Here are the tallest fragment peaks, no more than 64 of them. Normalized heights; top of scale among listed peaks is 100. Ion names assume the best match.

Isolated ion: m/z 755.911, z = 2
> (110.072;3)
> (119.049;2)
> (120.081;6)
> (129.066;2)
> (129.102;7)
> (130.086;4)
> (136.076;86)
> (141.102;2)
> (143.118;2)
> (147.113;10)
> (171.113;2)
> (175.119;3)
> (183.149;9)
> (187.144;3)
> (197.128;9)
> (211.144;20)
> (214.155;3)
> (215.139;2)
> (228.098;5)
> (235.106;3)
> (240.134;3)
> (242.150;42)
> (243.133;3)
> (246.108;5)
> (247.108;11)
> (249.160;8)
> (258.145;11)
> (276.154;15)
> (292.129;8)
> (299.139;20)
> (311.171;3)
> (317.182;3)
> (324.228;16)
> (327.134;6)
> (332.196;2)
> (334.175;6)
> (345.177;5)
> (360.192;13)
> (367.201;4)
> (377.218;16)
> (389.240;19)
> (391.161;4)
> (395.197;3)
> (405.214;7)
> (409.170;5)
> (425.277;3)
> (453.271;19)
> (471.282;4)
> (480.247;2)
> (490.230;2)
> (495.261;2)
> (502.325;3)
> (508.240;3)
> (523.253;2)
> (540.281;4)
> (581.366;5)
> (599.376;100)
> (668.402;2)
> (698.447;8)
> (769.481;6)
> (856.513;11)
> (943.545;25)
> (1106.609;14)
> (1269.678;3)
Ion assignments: 129.066 is b2; 129.102 is y1-H2O; 130.086 is y1-NH3; 136.076 is Imm-Y; 143.118 is internal-GL-CO; 147.113 is y1; 171.113 is internal-GL; 183.149 is internal-PL-CO; 197.128 is internal-VP; 211.144 is internal-PL; 214.155 is a3; 215.139 is internal-LE-CO; 228.098 is internal-SSA-H2O; 242.150 is b3; 243.133 is internal-LE; 246.108 is internal-SSA; 258.145 is y2-H2O; 276.154 is y2; 299.139 is internal-YY-CO; 324.228 is internal-PLL; 327.134 is internal-YY; 334.175 is internal-GLY; 345.177 is internal-SSAV; 377.218 is a4; 389.240 is y3; 405.214 is b4; 409.170 is internal-YSSA; 453.271 is internal-PLLE; 502.325 is y4; 581.366 is y5-H2O; 599.376 is y5; 698.447 is y6; 769.481 is y7; 856.513 is y8; 943.545 is y9; 1106.609 is y10; 1269.678 is y11
Peptide: AGLYYSSAVPLLEK - 99%
Elemental formula: C71H111N15O21 | Calculated mass: 1509.8079 Da | Cleavages seen: 12 of 13 | Measured neutral mass: 1509.807 Da

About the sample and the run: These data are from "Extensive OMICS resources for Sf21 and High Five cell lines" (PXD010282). Organisms in this study: Spodoptera frugiperda and Trichoplusia ni. Sample details: strain: Sf21; material: cells; extract: tryptic peptides, high pH reversed-phase prefractionated; method: MaxQuant Andromeda peak list, HCD FTMS. Digest: trypsin. Fragment m/z values are singly charged equivalents where a charge could be assigned, and as recorded otherwise.